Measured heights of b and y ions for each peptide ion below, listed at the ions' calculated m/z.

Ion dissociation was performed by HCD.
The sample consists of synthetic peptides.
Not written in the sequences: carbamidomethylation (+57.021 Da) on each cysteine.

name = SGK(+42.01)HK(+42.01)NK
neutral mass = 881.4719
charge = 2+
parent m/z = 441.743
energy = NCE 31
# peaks
145.061=12 <b2+>
147.113=56 <y1+>
261.156=28 <y2+>
284.664=8 <y4++>
315.166=59 <b3+>
369.716=57 <y5++>
398.227=60 <y6++>
431.261=57 <y3+>
452.225=27 <b4+>
568.320=100 <y4+>
622.331=28 <b5+>
736.374=22 <b6+>
738.426=7 <y5+>
$$$$

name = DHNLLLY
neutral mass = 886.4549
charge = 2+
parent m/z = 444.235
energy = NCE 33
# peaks
182.081=73 <y1+>
253.093=26 <b2+>
295.165=15 <y2+>
367.136=50 <b3+>
480.220=100 <b4+>
593.304=59 <b5+>
706.388=11 <b6+>
$$$$

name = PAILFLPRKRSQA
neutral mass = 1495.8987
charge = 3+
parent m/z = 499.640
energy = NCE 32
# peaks
169.097=28 <b2+>
282.181=7 <b3+>
395.265=1 <b4+>
421.751=2 <y7++>
478.293=3 <y8++>
551.828=22 <y9++>
608.370=51 <y10++>
664.912=96 <y11++>
700.430=100 <y12++>
$$$$

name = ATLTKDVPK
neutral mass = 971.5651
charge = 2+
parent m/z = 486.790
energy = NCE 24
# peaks
147.113=12 <y1+>
173.092=36 <b2+>
244.166=70 <y2+>
286.176=2 <b3+>
343.234=47 <y3+>
344.205=3 <y6++>
365.211=2 <b7++>
387.224=11 <b4+>
400.747=100 <y7++>
413.737=3 <b8++>
451.271=72 <y8++>
458.261=15 <y4+>
515.319=3 <b5+>
586.356=23 <y5+>
630.346=46 <b6+>
687.404=67 <y6+>
729.414=56 <b7+>
800.488=55 <y7+>
826.467=6 <b8+>
901.535=3 <y8+>
$$$$

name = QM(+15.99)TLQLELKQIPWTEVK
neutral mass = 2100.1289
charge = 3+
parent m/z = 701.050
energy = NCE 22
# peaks
147.113=4 <y1+>
246.181=4 <y2+>
276.101=7 <b2+>
380.205=22 <y6++>
436.747=2 <y7++>
500.777=2 <y8++>
551.302=6 <b9++>
564.824=6 <y9++>
615.332=5 <b10++>
621.366=14 <y10++>
662.351=1 <y5+>
671.874=8 <b11++>
685.888=12 <y11++>
742.430=29 <y12++>
759.404=100 <y6+>
806.459=30 <y13++>
860.418=4 <b7+>
863.001=15 <y14++>
872.488=8 <y7+>
913.525=27 <y15++>
928.485=2 <b15++>
973.502=2 <b8+>
1000.546=11 <y8+>
$$$$

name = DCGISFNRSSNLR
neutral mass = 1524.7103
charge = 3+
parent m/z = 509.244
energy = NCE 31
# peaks
175.119=4 <y1+>
276.065=7 <b2+>
333.086=6 <b3+>
423.731=2 <y7++>
497.265=6 <y8++>
540.781=49 <y9++>
576.310=2 <y5+>
597.323=17 <y10++>
625.834=100 <y11++>
705.849=2 <y12++>
$$$$

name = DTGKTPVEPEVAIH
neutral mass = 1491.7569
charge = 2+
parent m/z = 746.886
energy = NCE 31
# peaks
156.077=85 <y1+>
217.082=11 <b2+>
269.161=23 <y2+>
340.198=17 <y3+>
402.198=31 <b4+>
439.266=7 <y4+>
503.246=82 <b5+>
527.756=6 <b10++>
546.290=7 <y10++>
577.290=10 <b11++>
612.809=5 <b12++>
665.362=46 <y6+>
689.372=11 <y13++>
699.367=8 <b7+>
794.404=11 <y7+>
828.410=15 <b8+>
990.525=100 <y9+>
1054.505=8 <b10+>
1091.573=30 <y10+>
1224.611=9 <b12+>
1337.695=8 <b13+>
$$$$

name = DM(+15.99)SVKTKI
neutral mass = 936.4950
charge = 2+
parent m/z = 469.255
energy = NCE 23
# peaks
132.102=28 <y1+>
260.197=12 <y2+>
263.070=52 <b2+>
338.224=4 <y6++>
350.102=14 <b3+>
361.245=16 <y3+>
403.707=76 <b7++>
411.741=62 <y7++>
449.170=12 <b4+>
489.340=23 <y4+>
577.265=3 <b5+>
588.408=18 <y5+>
675.440=100 <y6+>
678.313=22 <b6+>
806.408=34 <b7+>
$$$$

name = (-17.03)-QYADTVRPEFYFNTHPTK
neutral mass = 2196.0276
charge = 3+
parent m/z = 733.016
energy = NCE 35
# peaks
147.113=18 <y1+>
248.160=21 <y2+>
275.103=17 <b2+>
345.213=100 <y3+>
346.140=14 <b3+>
349.185=1 <y6++>
422.719=3 <y7++>
461.167=5 <b4+>
482.272=13 <y4+>
504.251=2 <y8++>
562.214=11 <b5+>
577.785=1 <y9++>
583.320=15 <y5+>
690.833=1 <y11++>
697.363=21 <y6+>
768.883=8 <y12++>
817.384=13 <b7+>
818.418=12 <y13++>
844.431=25 <y7+>
868.941=13 <y14++>
926.455=15 <y15++>
961.973=7 <y16++>
1007.495=8 <y8+>
1043.479=27 <b9+>
1154.563=6 <y9+>
1190.548=18 <b10+>
1353.611=9 <b11+>
1380.658=4 <y11+>
1500.679=2 <b12+>
$$$$

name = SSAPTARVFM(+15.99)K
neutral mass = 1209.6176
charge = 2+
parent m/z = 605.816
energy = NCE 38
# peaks
147.113=37 <y1+>
175.071=81 <b2+>
246.108=7 <b3+>
294.148=30 <y2+>
384.215=7 <y6++>
434.739=5 <y7++>
441.217=9 <y3+>
483.266=100 <y8++>
518.784=19 <y9++>
540.285=5 <y4+>
562.300=2 <y10++>
671.347=21 <b7+>
696.386=7 <y5+>
767.423=21 <y6+>
770.416=12 <b8+>
868.471=51 <y7+>
917.484=16 <b9+>
965.524=95 <y8+>
1036.561=12 <y9+>
1064.519=2 <b10+>
$$$$

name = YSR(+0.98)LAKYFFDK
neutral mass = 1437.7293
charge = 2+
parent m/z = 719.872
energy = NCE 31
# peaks
147.113=43 <y1+>
251.103=37 <b2+>
262.140=56 <y2+>
408.188=36 <b3+>
409.208=41 <y3+>
424.221=1 <y6++>
459.740=3 <y7++>
516.282=20 <y8++>
521.272=7 <b4+>
556.277=33 <y4+>
592.309=5 <b5+>
594.824=17 <y9++>
638.340=30 <y10++>
719.340=51 <y5+>
847.435=45 <y6+>
883.467=5 <b7+>
918.472=95 <y7+>
1030.536=4 <b8+>
1031.556=100 <y8+>
1177.604=3 <b9+>
1188.641=3 <y9+>
1292.631=6 <b10+>
$$$$